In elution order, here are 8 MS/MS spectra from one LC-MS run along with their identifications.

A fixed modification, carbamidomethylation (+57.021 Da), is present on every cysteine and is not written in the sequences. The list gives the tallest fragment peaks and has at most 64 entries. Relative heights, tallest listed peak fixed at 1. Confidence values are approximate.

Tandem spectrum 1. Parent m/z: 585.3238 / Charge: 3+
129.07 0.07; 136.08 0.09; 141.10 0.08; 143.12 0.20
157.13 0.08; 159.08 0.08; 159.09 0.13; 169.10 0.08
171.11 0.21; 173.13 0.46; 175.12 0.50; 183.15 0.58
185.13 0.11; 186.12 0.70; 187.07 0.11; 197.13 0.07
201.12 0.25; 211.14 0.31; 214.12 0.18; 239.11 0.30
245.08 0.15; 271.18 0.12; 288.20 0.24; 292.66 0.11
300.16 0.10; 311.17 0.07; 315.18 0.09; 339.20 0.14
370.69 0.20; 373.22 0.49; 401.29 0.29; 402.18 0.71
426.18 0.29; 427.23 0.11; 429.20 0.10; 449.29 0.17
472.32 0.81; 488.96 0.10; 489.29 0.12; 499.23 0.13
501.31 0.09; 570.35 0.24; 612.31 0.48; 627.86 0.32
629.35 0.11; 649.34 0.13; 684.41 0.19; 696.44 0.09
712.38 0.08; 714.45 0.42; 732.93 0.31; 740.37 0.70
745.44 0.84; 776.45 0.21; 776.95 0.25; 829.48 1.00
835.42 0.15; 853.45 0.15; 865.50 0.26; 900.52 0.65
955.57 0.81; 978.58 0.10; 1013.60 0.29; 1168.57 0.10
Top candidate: THYPLQLADELALIR as its M+1 isotope
How sure: 90%
Alternatives: none in contention
Monoisotopic mass: 1751.9570 Da | Source protein: Magnesium chelatase (FRAAL6214, Q0RCI7) | Protein's organism: Frankia alni
Peaks accounted for: 829.48 [y7]; 472.32 [y4]; 402.18 [b3]; 740.37 [b6]; 900.52 [y8]; 183.15 [internal PL-CO]; 175.12 [y1]; 612.31 [b5]; 714.45 [y6]; 211.14 [internal PL]; 239.11 [b2]; 1013.60 [y9]; 401.29 [y3]; 288.20 [y2]; 370.69 [b6++]; 853.45 [b7]; 245.08 [internal DE]; 339.20 [internal PLQ]; 499.23 [b4]; 271.18 [y2-NH3]; 427.23 [b7++]; 185.13 [internal LA]; 187.07 [internal AD]; 429.20 [internal LADE]; 1168.57 [b10]; 300.16 [internal LAD]; 136.08 [immonium Y]; 696.44 [y6-H2O]; 157.13 [internal LA-CO]; 159.08 [internal AD-CO]; 712.38 [a6]

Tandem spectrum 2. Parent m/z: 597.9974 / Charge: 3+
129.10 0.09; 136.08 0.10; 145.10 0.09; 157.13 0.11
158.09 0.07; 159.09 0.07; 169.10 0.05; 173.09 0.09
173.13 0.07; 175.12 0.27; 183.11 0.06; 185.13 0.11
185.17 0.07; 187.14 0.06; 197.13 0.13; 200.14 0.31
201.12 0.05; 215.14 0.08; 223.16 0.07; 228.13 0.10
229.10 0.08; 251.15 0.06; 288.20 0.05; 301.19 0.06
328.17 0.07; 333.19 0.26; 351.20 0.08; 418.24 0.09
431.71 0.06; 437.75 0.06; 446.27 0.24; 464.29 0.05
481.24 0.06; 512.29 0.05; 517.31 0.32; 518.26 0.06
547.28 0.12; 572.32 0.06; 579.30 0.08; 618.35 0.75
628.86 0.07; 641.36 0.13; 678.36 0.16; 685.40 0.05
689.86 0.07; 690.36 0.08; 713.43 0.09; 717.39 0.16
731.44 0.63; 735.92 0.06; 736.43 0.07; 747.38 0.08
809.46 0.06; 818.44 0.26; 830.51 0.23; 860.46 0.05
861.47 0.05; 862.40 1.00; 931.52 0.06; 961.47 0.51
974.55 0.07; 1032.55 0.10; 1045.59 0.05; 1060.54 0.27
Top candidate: DRFVTAGDVVLTALGTR as its M+1 isotope
How sure: 99%
Alternatives: none in contention
Monoisotopic mass: 1789.9686 Da | Source protein: Cupin type-2 domain-containing protein (FRAAL4643, Q0RGV1) | Protein's organism: Frankia alni
Peaks accounted for: 862.40 [b8]; 618.35 [y6]; 731.44 [y7]; 961.47 [b9]; 517.31 [y5]; 1060.54 [b10]; 175.12 [y1]; 333.19 [y3]; 446.27 [y4]; 830.51 [y8]; 197.13 [internal LT-H2O]; 157.13 [internal AL-CO]; 185.13 [internal AL]; 1032.55 [a10]; 173.09 [internal TA]; 145.10 [internal TA-CO]; 713.43 [y7-H2O]; 215.14 [internal LT]; 690.36 [b6]; 747.38 [b7]; 158.09 [y1-NH3]; 173.13 [internal VT-CO]; 187.14 [internal LT-CO]; 183.11 [internal VT-H2O]; 481.24 [b9++]; 431.71 [b8++]; 201.12 [internal VT]

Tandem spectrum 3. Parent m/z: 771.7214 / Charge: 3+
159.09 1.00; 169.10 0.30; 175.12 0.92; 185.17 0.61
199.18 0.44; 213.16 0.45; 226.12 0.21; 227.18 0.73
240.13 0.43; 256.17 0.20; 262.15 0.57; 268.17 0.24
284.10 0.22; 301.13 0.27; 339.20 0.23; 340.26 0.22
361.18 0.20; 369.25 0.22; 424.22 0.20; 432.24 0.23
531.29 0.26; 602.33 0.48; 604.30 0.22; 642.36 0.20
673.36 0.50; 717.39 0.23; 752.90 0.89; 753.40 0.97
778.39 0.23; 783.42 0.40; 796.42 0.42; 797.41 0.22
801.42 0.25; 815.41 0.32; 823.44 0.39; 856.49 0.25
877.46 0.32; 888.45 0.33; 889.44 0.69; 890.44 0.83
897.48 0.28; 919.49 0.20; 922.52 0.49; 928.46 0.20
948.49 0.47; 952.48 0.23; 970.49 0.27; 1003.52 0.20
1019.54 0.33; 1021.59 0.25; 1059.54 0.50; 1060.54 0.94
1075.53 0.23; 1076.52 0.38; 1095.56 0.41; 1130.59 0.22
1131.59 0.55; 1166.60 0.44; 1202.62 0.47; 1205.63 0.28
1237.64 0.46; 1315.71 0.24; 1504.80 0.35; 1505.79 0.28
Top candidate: ASVWNYSPGLAAFAVQTMKDR as its M+1 isotope
How sure: 90%
Alternatives: none in contention
Monoisotopic mass: 2311.1419 Da | Source protein: Uncharacterized protein (FRAAL4357, Q0RHM7) | Protein's organism: Frankia alni
Peaks accounted for: 159.09 [immonium W]; 753.40 [y14++ M+1]; 175.12 [y1]; 752.90 [y14++]; 948.49 [y8]; 1237.64 [y11]; 1166.60 [y10]; 240.13 [b3-H2O]; 796.42 [y15++]; 1095.56 [y9]; 1504.80 [y14]; 877.46 [y7]; 268.17 [internal PGL]; 778.39 [y6]; 1075.53 [b10]; 339.20 [internal PGLA]; 361.18 [internal AAFA]; 256.17 [internal LAA]

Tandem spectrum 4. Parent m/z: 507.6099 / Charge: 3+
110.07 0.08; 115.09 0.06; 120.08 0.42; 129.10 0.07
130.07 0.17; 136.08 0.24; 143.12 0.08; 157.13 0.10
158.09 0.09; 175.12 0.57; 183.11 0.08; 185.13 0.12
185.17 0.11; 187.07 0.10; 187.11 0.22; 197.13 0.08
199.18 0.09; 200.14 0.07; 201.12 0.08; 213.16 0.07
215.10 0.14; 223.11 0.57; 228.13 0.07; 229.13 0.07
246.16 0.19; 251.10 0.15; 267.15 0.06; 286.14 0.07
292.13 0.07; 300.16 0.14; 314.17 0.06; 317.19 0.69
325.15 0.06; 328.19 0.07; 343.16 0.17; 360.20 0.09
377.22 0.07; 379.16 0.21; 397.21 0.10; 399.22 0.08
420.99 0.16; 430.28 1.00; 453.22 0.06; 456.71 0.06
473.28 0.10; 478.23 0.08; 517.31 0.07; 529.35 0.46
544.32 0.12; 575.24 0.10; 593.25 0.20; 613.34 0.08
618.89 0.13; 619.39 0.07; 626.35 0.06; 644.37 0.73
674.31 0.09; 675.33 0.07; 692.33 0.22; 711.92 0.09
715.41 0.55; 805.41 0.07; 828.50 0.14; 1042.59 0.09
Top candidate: SYQVDVLADVLAAR as its M+1 isotope
How sure: 99%
Alternatives: none in contention
Monoisotopic mass: 1518.8042 Da | Source protein: GTPase Era (era, Q0RP71) | Protein's organism: Frankia alni
Peaks accounted for: 430.28 [y4]; 644.37 [y6]; 317.19 [y3]; 223.11 [a2]; 175.12 [y1]; 715.41 [y7]; 529.35 [y5]; 136.08 [immonium Y]; 692.33 [b6]; 187.11 [internal VD-CO]; 379.16 [b3]; 593.25 [b5]; 246.16 [y2]; 343.16 [internal QVD]; 251.10 [b2]; 215.10 [internal VD]; 828.50 [y8]; 300.16 [internal LAD]; 185.13 [internal LA]; 185.17 [internal VL-CO]; 575.24 [b5-H2O]; 157.13 [internal LA-CO]; 187.07 [internal AD]; 1042.59 [y10]; 158.09 [y1-NH3]; 674.31 [b6-H2O]; 399.22 [internal DVLA]; 478.23 [b4]; 805.41 [b7]; 200.14 [internal QV-CO]; 213.16 [internal VL]; 228.13 [internal QV]; 328.19 [internal DVL]; 286.14 [internal ADV]; 229.13 [y2-NH3]; 292.13 [internal YQ]; 314.17 [internal VDV]

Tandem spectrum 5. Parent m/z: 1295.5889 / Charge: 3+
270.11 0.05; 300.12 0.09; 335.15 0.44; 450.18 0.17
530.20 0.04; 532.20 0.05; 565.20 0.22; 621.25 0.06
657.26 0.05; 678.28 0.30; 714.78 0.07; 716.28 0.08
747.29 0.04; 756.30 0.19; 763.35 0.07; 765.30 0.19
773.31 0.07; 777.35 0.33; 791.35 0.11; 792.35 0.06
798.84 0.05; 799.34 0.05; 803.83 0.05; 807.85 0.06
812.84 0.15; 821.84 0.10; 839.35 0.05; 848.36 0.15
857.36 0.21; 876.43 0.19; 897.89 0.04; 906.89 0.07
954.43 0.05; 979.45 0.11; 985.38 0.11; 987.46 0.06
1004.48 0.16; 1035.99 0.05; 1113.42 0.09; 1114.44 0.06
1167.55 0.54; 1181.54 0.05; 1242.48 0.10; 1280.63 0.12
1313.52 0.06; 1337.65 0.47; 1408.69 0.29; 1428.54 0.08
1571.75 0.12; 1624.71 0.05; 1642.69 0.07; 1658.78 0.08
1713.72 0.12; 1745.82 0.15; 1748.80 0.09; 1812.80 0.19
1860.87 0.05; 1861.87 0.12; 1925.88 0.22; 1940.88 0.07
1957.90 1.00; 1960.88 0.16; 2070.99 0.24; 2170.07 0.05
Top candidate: TSGHM[+15.9949]WGPDGAEADTLAVLPDSSYAGIYQVVIDDCR as its M+2 isotope
How sure: 95%
Alternatives: none in contention
Monoisotopic mass: 3881.7513 Da | Source protein: Isocitrate dehydrogenase [NADP] (icd, Q0RKL6) | Protein's organism: Frankia alni
Peaks accounted for: 1957.90 [y17]; 1167.55 [y9]; 1337.65 [y11]; 335.15 [y2]; 777.35 [y6]; 678.28 [y5]; 1408.69 [y12]; 2070.99 [y18]; 565.20 [y4]; 1925.88 [b19]; 857.36 [b17++]; 1812.80 [b18]; 876.43 [y7]; 765.30 [b15++]; 756.30 [b15-H2O++]; 450.18 [y3]; 1004.48 [y8]; 1745.82 [y15]; 848.36 [b17-H2O++]; 812.84 [b16-H2O++]; 1861.87 [b19-CH4SO]; 1571.75 [y13]; 1280.63 [y10]; 1713.72 [b17]; 979.45 [y17++]; 985.38 [b9]; 821.84 [b16++]; 1242.48 [b12]; 300.12 [internal PDS]; 1428.54 [b14]; 716.28 [b6]; 1658.78 [y14]; 714.78 [b14++]; 906.89 [b18++]; 1642.69 [b16]; 1940.88 [y17-NH3]; 1313.52 [b13]; 621.25 [internal PDSSYA]; 987.46 [y8-NH3]; 1035.99 [y18++]; 270.11 [internal GPD]; 954.43 [b19-H2O++]; 657.26 [b13++]; 530.20 [b5]; 897.89 [b18-H2O++]

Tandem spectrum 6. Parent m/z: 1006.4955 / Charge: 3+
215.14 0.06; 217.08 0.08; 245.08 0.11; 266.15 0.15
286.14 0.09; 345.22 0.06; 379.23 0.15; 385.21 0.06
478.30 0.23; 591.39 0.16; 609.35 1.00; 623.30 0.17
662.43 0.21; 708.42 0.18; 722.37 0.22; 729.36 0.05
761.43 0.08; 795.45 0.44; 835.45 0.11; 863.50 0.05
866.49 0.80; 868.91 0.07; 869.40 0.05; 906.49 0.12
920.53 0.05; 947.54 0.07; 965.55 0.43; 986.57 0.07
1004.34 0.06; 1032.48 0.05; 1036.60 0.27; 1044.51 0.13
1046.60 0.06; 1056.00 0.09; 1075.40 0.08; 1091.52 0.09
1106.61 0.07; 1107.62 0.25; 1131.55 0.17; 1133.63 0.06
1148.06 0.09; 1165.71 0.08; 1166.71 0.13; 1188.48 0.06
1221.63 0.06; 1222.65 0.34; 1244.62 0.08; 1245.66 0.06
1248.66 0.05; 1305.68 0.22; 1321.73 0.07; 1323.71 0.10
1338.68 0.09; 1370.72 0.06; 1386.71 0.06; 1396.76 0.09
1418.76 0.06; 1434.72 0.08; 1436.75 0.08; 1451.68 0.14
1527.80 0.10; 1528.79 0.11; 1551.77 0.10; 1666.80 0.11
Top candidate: DEPPALVLAGGSGWDDDVDAAVASVPSHLR as its M+1 isotope
How sure: 99%
Alternatives: none in contention
Monoisotopic mass: 3015.4574 Da | Source protein: Glycosyl transferase (FRAAL1253, Q0RRA6) | Protein's organism: Frankia alni
Peaks accounted for: 609.35 [y5]; 866.49 [y8]; 795.45 [y7]; 965.55 [y9]; 1222.65 [y12]; 1036.60 [y10]; 1107.62 [y11]; 478.30 [internal PPALV]; 722.37 [b7]; 708.42 [y6]; 623.30 [b6]; 591.39 [internal PPALVL]; 266.15 [internal PPA]; 379.23 [internal PPAL]; 906.49 [b9]; 835.45 [b8]; 245.08 [b2]; 1666.80 [y16]; 1551.77 [y15]; 1148.06 [y23++]; 1056.00 [y21++]; 1091.52 [y22++]; 286.14 [internal VDA]; 217.08 [a2]; 1436.75 [y14]; 1321.73 [y13]; 947.54 [y9-H2O]; 1386.71 [y28++]; 1418.76 [y14-H2O]

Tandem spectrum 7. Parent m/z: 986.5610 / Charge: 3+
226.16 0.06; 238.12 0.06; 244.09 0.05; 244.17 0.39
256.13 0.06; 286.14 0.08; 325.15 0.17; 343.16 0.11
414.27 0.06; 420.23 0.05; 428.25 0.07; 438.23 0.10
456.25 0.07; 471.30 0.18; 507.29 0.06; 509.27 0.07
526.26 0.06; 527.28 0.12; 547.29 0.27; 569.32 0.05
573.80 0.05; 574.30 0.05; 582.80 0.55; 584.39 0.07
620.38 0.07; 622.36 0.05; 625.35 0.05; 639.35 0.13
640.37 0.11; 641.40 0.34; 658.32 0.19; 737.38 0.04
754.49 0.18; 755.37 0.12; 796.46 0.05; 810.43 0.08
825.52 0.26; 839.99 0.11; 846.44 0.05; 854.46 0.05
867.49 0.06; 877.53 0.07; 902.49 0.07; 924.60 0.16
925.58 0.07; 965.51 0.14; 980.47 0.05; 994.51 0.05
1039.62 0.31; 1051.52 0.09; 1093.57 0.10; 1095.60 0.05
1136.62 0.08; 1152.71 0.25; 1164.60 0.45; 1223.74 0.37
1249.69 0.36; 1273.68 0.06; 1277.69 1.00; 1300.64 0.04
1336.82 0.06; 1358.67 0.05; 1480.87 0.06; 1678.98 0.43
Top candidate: LGDDTRPPIQAIPTGSIALDVALGIGGLPK as its M+2 isotope
How sure: 99%
Alternatives: none in contention
Monoisotopic mass: 2954.6441 Da | Source protein: Protein RecA (recA, Q0RDW5) | Protein's organism: Frankia alni
Peaks accounted for: 1277.69 [b12]; 582.80 [b11++]; 1164.60 [b11]; 1678.98 [y18]; 244.17 [y2]; 1223.74 [y13]; 1249.69 [a12]; 641.40 [y7]; 1039.62 [y11]; 547.29 [b10++]; 825.52 [y9]; 1152.71 [y12]; 658.32 [b6]; 754.49 [y8]; 471.30 [y5]; 924.60 [y10]; 965.51 [b9]; 639.35 [b12++]; 755.37 [b7]; 527.28 [internal PTGSIA]; 343.16 [internal PTGS]; 839.99 [y18++]; 1093.57 [b10]; 1136.62 [a11]; 810.43 [b16++]; 286.14 [b3]; 456.25 [internal PTGSI]; 620.38 [internal PPIQAI]; 902.49 [b18++]; 414.27 [y4]; 256.13 [internal PTG]; 226.16 [y2-H2O]; 238.12 [internal PTG-H2O]; 507.29 [internal PPIQA]; 1480.87 [y16]; 1336.82 [y14]; 574.30 [b11-NH3++]; 573.80 [b11-H2O++]

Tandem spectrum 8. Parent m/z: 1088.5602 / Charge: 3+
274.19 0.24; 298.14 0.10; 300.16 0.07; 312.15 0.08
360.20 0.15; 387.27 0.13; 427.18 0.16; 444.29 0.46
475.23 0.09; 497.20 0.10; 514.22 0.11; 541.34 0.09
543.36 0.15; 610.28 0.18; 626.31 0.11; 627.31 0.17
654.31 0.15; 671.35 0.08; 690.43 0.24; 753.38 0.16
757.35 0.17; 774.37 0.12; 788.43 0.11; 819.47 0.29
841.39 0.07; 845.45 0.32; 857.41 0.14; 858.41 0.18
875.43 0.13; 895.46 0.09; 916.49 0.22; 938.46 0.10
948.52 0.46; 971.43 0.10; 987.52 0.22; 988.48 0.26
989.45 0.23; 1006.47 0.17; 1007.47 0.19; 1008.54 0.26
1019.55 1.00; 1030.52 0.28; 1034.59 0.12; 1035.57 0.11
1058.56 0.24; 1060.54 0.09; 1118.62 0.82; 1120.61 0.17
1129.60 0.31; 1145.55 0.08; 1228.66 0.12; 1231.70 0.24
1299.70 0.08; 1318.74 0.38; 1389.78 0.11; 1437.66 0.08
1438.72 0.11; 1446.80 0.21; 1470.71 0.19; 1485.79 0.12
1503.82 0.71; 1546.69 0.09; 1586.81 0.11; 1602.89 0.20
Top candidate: AANAGELFTMPDVDGGLVGGASLVAEEFVGIVR as its M+2 isotope
How sure: 99%
Alternatives: none in contention
Monoisotopic mass: 3260.6387 Da | Source protein: Triosephosphate isomerase (tpiA, Q0RH07) | Protein's organism: Frankia alni
Peaks accounted for: 1019.55 [y9]; 1118.62 [y10]; 1503.82 [y15]; 948.52 [y8]; 444.29 [y4]; 1318.74 [y12]; 819.47 [y7]; 690.43 [y6]; 1231.70 [y11]; 274.19 [y2]; 989.45 [b10-NH3]; 1446.80 [y14]; 1602.89 [y16]; 1007.47 [b10 M+1]; 610.28 [b7-NH3]; 858.41 [b9-NH3]; 757.35 [b8-NH3]; 1006.47 [b10]; 627.31 [b7]; 427.18 [internal PDVD]; 543.36 [y5]; 857.41 [b9-H2O]; 875.43 [b9]; 387.27 [y3]; 774.37 [b8]; 1389.78 [y13]; 514.22 [b6]; 1586.81 [y32-H2O++]; 497.20 [b6-NH3]; 1546.69 [b16]; 312.15 [internal PDV]; 300.16 [internal GEL]

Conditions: The biological material was derived from Frankia alni ACN14a. Sample conditions: strain: ACN14a. The proteins had been digested by trypsin. Acquisition instrument: Q Exactive.